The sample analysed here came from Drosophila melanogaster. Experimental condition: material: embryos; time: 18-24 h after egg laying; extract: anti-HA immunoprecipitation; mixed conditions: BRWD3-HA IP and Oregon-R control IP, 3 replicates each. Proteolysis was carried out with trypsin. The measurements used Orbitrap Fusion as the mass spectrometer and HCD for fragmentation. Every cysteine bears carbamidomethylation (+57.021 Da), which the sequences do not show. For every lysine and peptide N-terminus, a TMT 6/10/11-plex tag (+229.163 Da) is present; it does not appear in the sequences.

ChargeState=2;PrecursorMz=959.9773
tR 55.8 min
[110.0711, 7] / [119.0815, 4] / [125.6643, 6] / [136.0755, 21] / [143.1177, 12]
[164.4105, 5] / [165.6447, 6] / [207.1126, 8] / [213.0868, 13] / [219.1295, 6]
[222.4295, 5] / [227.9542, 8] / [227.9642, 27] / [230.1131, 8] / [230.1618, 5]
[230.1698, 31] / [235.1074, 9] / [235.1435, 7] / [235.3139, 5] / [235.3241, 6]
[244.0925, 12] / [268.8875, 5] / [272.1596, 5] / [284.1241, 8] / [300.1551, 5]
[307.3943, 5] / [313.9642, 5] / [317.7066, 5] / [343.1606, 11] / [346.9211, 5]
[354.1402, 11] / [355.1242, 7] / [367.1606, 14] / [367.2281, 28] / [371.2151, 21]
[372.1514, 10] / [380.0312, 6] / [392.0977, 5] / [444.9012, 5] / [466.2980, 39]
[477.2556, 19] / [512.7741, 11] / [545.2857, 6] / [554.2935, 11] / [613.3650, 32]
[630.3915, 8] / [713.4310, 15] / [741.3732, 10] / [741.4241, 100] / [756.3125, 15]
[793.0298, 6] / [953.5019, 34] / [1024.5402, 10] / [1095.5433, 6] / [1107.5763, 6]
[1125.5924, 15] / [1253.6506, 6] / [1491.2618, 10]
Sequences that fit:
1) HVFQPDATQQDVYAA, 99%
Modifications: only the fixed ones
Molecular formula: C83[13C]4H128N21[15N]O27
Explained intensity: 61%
Backbone bonds with an ion: 8 of 14
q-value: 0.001
Measured neutral mass: 1917.940 Da
Residues the ladder does not order: P5-D6, Q10-A15
Labelled peaks: 110.0711 [imm H] | 136.0755 [imm Y] | 207.1126 [internal YA-CO] | 213.0868 [internal PD] | 230.1131 [internal TQ] | 230.1698 [cleaved tag] | 235.1074 [internal YA] | 244.0925 [internal QD] | 284.1241 [internal PDA] | 343.1606 [internal QDV] | 367.2281 [b1] | 372.1514 [internal QQD] | 466.2980 [b2] | 512.7741 [b7²⁺] | 554.2935 [b8-H2O²⁺] | 613.3650 [b3] | 713.4310 [a4] | 741.4241 [b4] | 953.5019 [b6] | 1024.5402 [b7] | 1107.5763 [b8-H2O] | 1125.5924 [b8] | 1253.6506 [b9]